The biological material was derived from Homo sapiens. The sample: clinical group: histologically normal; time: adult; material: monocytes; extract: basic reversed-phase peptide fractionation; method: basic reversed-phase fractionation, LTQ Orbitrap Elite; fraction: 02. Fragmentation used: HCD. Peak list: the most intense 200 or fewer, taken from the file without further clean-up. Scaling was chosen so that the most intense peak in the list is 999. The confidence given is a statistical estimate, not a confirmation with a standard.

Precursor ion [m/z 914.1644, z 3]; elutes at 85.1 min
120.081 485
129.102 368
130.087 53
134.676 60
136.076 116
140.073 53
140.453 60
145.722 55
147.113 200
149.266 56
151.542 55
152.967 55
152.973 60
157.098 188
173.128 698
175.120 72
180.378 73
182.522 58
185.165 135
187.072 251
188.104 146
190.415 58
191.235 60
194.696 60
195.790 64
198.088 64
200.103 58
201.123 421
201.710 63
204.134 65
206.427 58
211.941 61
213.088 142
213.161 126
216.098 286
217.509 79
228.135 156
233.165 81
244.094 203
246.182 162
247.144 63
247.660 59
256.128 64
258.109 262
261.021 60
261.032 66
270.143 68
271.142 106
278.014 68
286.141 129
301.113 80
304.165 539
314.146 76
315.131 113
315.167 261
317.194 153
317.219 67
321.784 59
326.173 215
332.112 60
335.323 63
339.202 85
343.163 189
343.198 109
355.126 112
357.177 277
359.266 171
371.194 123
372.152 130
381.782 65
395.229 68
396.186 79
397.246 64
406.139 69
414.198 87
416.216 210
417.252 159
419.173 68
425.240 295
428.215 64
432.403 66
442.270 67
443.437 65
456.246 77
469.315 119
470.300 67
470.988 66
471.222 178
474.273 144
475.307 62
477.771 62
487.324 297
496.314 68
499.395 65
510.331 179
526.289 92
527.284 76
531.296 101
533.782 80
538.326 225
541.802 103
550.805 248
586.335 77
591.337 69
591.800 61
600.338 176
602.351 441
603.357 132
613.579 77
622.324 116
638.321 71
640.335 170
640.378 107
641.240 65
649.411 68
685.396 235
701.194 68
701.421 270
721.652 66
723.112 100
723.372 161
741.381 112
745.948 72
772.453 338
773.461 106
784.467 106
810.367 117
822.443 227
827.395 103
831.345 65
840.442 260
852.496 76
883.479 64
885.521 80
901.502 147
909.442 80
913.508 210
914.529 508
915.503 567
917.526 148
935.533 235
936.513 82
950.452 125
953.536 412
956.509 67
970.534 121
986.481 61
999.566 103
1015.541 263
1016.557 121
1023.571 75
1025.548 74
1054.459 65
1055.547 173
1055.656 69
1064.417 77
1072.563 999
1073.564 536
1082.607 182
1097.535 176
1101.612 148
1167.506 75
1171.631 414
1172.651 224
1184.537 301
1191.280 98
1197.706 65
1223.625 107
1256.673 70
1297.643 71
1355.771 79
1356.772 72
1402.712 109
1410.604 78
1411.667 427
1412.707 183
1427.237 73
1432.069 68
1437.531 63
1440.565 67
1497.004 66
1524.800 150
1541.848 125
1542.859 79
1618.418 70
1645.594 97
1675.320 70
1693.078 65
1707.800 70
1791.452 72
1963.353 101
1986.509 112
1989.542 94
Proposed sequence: TVNTPDLVLFVGEALVGNEAVDQLVK (almost certain)
Mods: none | Mass error: +0.7 ppm | Share of listed intensity explained: 52% | Protein's organism: Homo sapiens | Observed mass: 2739.471 Da | Residues whose order the peaks leave open: T1-V2, P5-L7, F10-E13, A14-L15
Peak assignments: 120.08 imm(F) | 129.10 y1-H2O | 130.09 y1-NH3 | 147.11 y1 | 157.10 int. VG | 173.13 a2 | 185.17 int. LV-CO | 187.07 int. GE | 188.10 int. NT-CO | 198.09 int. NT-H2O | 201.12 b2 | 213.09 int. PD | 213.16 int. LV | 216.10 int. NT | 244.09 int. NE | 246.18 y2 | 247.14 int. FV | 258.11 int. GEA | 271.14 int. VGN | 286.14 int. VGE | 301.11 int. GNE | 304.17 int. FVG | 315.13 int. NEA | 315.17 b3 | 326.17 int. PDL | 343.16 int. VDQ | 357.18 int. DQL | 359.27 y3 | 371.19 int. GEAL | 372.15 int. GNEA | 414.20 int. NEAV | 416.22 b4 | 417.25 int. LFVG | 425.24 int. PDLV | 456.25 int. VDQL | 469.32 y4-H2O | 470.30 y4-NH3 | 487.32 y4 | 538.33 int. PDLVL | 602.35 y5 | 603.36 y5 13C | 685.40 int. PDLVLF | 701.42 y6 | 723.37 b7-H2O | 741.38 b7 | 772.45 y7 | 773.46 y7 13C | 822.44 b8-H2O | 840.44 b8 | 883.48 y8-H2O | 901.50 y8 | 935.53 b9-H2O | 936.51 b9-NH3 | 953.54 b9 | 1015.54 y9 | 1055.55 y10-NH3 | 1072.56 y10 | 1073.56 y10 13C | 1171.63 y11 | 1355.77 y13 | 1356.77 y13 13C | 1524.80 y15-NH3